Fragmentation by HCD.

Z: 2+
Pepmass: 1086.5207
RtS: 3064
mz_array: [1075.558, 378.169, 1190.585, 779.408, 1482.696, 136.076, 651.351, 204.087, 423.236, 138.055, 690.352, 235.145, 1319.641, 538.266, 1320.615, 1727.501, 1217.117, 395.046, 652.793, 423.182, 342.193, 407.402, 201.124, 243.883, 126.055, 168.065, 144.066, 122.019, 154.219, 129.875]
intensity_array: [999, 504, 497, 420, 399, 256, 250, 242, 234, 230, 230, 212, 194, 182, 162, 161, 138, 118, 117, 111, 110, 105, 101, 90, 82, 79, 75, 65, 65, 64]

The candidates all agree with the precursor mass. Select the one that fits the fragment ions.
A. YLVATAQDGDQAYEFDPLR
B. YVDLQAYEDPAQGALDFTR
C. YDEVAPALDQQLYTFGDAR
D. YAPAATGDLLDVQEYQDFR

Choose B, YVDLQAYEDPAQGALDFTR. b and y ions with a match: 0 for A, 10 for B, 0 for C and 0 for D.

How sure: 0.99
Assigned peaks: y3 (423.236), y4 (538.266), y5 (651.351), y7 (779.408), y10 (1075.558), y11 (1190.585), y12 (1319.641), y13 (1482.696), b3 (378.169), b6 (690.352), a2 (235.145), imm. Y (136.076)